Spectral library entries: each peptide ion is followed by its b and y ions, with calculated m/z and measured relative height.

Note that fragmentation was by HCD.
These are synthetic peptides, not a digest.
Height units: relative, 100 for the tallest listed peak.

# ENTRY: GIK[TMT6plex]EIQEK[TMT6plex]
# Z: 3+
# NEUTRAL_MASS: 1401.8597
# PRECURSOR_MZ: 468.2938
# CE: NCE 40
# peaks
1) (171.113, 11) b2
2) (264.689, 2) b3 2+
3) (329.210, 2) b4 2+
4) (376.276, 100) y1
5) (505.318, 46) y2
6) (528.371, 61) b3
7) (616.884, 5) y6 2+
8) (633.377, 62) y3
9) (657.413, 49) b4
10) (746.461, 7) y4
11) (875.504, 2) y5

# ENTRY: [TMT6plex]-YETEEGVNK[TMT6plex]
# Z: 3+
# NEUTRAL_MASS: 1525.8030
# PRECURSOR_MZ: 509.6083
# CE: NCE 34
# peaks
1) (295.197, 2) y3 2+
2) (376.276, 26) y1
3) (393.234, 1) b1
4) (490.319, 100) y2
5) (503.274, 4) y7 2+
6) (522.276, 36) b2
7) (589.387, 14) y3
8) (623.324, 16) b3
9) (646.409, 34) y4
10) (752.366, 17) b4
11) (775.451, 11) y5
12) (881.409, 7) b5
13) (938.430, 12) b6

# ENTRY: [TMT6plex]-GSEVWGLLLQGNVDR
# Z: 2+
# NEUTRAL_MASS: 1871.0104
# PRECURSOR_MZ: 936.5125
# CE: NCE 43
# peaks
1) (175.119, 90) y1
2) (287.192, 19) b1
3) (290.146, 7) y2
4) (374.224, 26) b2
5) (389.214, 5) y3
6) (503.266, 100) b3
7) (560.279, 11) y5
8) (602.335, 37) b4
9) (688.337, 5) y6
10) (788.414, 11) b5
11) (801.421, 7) y7
12) (845.435, 42) b6
13) (914.505, 6) y8
14) (958.520, 22) b7
15) (1027.589, 3) y9
16) (1071.604, 9) b8
17) (1084.611, 9) y10
18) (1184.688, 2) b9
19) (1270.690, 7) y11
20) (1369.759, 3) y12

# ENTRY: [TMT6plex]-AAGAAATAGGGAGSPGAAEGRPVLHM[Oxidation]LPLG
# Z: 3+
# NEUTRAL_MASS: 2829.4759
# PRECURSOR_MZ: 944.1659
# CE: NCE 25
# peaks
1) (286.176, 76) y3
2) (301.207, 12) b1
3) (398.723, 8) y7 2+
4) (399.260, 24) y4
5) (546.296, 8) y5
6) (571.340, 12) b5
7) (603.345, 20) y11 2+
8) (642.377, 20) b6
9) (683.354, 32) y6
10) (703.385, 8) y13 2+
11) (796.439, 16) y7
12) (814.462, 20) b8
13) (815.940, 84) y16 2+
14) (859.456, 16) y17 2+
15) (871.484, 12) b9
16) (887.967, 24) y18 2+
17) (919.969, 40) b21 2+
18) (923.486, 60) y19 2+
19) (928.505, 16) b10
20) (951.996, 12) y20 2+
21) (980.507, 12) y21 2+
22) (985.526, 8) b11
23) (992.560, 16) y9
24) (1009.018, 12) y22 2+
25) (1018.030, 40) b23 2+
26) (1056.564, 16) b12
27) (1074.572, 76) b24 2+
28) (1095.060, 8) y24 2+
29) (1113.585, 20) b13
30) (1130.579, 12) y25 2+
31) (1143.101, 68) b25 2+
32) (1200.617, 60) b14
33) (1201.616, 20) y27 2+
34) (1216.619, 32) b26 2+
35) (1273.161, 100) b27 2+
36) (1334.725, 12) y12
37) (1630.873, 40) y16

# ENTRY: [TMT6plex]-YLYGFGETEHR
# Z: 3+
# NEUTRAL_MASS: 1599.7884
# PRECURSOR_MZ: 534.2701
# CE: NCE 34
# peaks
1) (156.593, 3) y2 2+
2) (175.119, 17) y1
3) (271.638, 11) y4 2+
4) (312.178, 31) y2
5) (336.159, 3) y5 2+
6) (364.670, 15) y6 2+
7) (393.234, 23) b1
8) (438.204, 8) y7 2+
9) (441.220, 14) y3
10) (466.715, 4) y8 2+
11) (506.318, 68) b2
12) (542.268, 44) y4
13) (669.381, 25) b3
14) (671.311, 16) y5
15) (726.402, 100) b4
16) (728.332, 65) y6
17) (873.471, 11) b5
18) (875.401, 6) y7
19) (930.492, 12) b6
20) (932.422, 15) y8
21) (1059.535, 4) b7
22) (1095.485, 1) y9

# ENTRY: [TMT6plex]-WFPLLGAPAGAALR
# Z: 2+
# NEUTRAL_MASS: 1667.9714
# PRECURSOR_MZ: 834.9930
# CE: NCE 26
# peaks
1) (175.119, 20) y1
2) (416.250, 57) b1
3) (430.277, 13) y4
4) (563.318, 100) b2
5) (627.372, 11) y13 2+
6) (655.389, 15) y7
7) (726.426, 5) y8
8) (773.455, 13) b4
9) (783.447, 29) y9
10) (886.539, 22) b5
11) (896.531, 12) y10
12) (943.560, 6) b6
13) (1009.615, 4) y11
14) (1014.597, 18) b7
15) (1106.668, 99) y12
16) (1239.709, 9) b10
17) (1253.736, 44) y13
18) (1310.746, 3) b11
19) (1381.783, 3) b12
20) (1494.867, 6) b13

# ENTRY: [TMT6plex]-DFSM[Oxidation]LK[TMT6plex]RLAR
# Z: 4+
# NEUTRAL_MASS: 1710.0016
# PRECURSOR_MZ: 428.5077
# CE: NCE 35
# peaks
1) (175.119, 32) y1
2) (246.156, 13) y2
3) (258.174, 3) y4 2+
4) (291.538, 6) y5 3+
5) (329.233, 13) y6 3+
6) (345.197, 100) b1
7) (359.240, 16) y3
8) (456.278, 13) y9 3+
9) (492.266, 26) b2
10) (512.971, 6) b9 3+
11) (579.298, 16) b3

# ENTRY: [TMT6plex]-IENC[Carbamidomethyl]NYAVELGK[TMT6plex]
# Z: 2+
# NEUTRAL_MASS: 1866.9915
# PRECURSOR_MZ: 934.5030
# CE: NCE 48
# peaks
1) (343.254, 100) b1
2) (376.276, 29) y1
3) (433.297, 39) y2
4) (472.297, 48) b2
5) (546.381, 23) y3
6) (586.340, 27) b3
7) (675.424, 13) y4
8) (746.370, 20) b4
9) (774.492, 7) y5
10) (845.529, 7) y6
11) (860.413, 40) b5
12) (1008.593, 5) y7
13) (1023.477, 18) b6
14) (1094.514, 11) b7

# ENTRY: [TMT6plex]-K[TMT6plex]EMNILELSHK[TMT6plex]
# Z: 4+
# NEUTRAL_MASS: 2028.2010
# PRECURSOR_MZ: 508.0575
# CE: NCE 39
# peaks
1) (257.171, 53) y2 2+
2) (294.218, 2) b1 2+
3) (300.687, 23) y3 2+
4) (357.229, 7) y4 2+
5) (358.739, 10) b2 2+
6) (376.276, 74) y1
7) (421.750, 2) y5 2+
8) (424.259, 10) b3 2+
9) (478.292, 1) y6 2+
10) (481.281, 100) b4 2+
11) (513.335, 41) y2
12) (537.823, 97) b5 2+
13) (594.365, 59) b6 2+
14) (600.367, 38) y3
15) (658.886, 87) b7 2+
16) (713.451, 8) y4
17) (715.428, 10) b8 2+
18) (758.944, 4) b9 2+
19) (842.493, 6) y5
20) (955.577, 1) y6
21) (961.554, 3) b4
22) (1074.638, 1) b5

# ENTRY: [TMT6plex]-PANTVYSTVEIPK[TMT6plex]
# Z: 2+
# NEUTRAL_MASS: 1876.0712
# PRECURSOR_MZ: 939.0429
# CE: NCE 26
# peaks
1) (376.276, 8) y1
2) (398.260, 6) b2
3) (473.328, 100) y2
4) (512.303, 5) b3
5) (586.413, 16) y3
6) (613.351, 5) b4
7) (712.419, 18) b5
8) (715.455, 9) y4
9) (814.524, 3) y5
10) (875.482, 13) b6
11) (915.571, 4) y6
12) (962.514, 5) b7
13) (1002.603, 7) y7
14) (1063.562, 3) b8
15) (1162.631, 5) b9
16) (1165.667, 7) y8
17) (1291.673, 10) b10
18) (1365.783, 3) y10
19) (1404.757, 20) b11

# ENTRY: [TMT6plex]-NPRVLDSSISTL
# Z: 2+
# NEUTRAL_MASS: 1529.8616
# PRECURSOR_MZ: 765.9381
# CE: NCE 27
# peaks
1) (132.102, 3) y1
2) (233.150, 19) y2
3) (320.182, 8) y3
4) (344.213, 18) b1
5) (433.266, 1) y4
6) (462.777, 100) b6 2+
7) (506.293, 3) b7 2+
8) (549.809, 12) b8 2+
9) (606.351, 44) b9 2+
10) (607.330, 5) y6
11) (649.867, 58) b10 2+
12) (696.435, 2) b4
13) (700.391, 82) b11 2+
14) (809.519, 2) b5
15) (924.546, 11) b6
16) (1011.578, 2) b7
17) (1098.610, 5) b8
18) (1187.663, 12) y11
19) (1211.695, 13) b9
20) (1298.727, 8) b10

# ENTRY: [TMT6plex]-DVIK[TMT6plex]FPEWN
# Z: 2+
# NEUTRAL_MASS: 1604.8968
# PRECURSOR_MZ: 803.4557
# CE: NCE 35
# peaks
1) (133.061, 2) y1
2) (319.140, 7) y2
3) (345.197, 28) b1
4) (444.266, 22) b2
5) (457.807, 31) b4 2+
6) (531.342, 48) b5 2+
7) (545.235, 10) y4
8) (557.350, 18) b3
9) (579.868, 8) b6 2+
10) (644.389, 100) b7 2+
11) (692.304, 4) y5
12) (737.429, 27) b8 2+
13) (914.608, 14) b4
14) (1049.562, 9) y6
15) (1061.676, 9) b5
16) (1162.646, 6) y7
17) (1261.714, 5) y8
18) (1287.771, 5) b7

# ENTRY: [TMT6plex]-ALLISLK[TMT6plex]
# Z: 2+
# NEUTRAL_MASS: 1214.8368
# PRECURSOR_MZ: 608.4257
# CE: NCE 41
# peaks
1) (301.207, 88) b1
2) (376.276, 55) y1
3) (414.291, 100) b2
4) (489.360, 27) y2
5) (527.375, 99) b3
6) (576.392, 72) y3
7) (640.460, 40) b4
8) (689.476, 38) y4
9) (727.492, 27) b5
10) (802.560, 22) y5
11) (840.576, 5) b6
12) (915.644, 13) y6

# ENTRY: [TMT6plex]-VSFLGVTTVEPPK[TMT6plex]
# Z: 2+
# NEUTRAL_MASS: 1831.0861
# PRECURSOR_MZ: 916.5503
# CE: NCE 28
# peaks
1) (329.239, 13) b1
2) (376.276, 14) y1
3) (416.271, 6) b2
4) (473.328, 7) y2
5) (563.339, 10) b3
6) (570.381, 100) y3
7) (676.423, 16) b4
8) (699.424, 15) y4
9) (733.445, 8) b5
10) (798.492, 5) y5
11) (832.513, 17) b6
12) (899.540, 6) y6
13) (933.561, 7) b7
14) (1000.588, 11) y7
15) (1034.608, 4) b8
16) (1133.677, 5) b9
17) (1156.677, 6) y9
18) (1262.719, 25) b10
19) (1269.762, 2) y10
20) (1503.862, 1) y12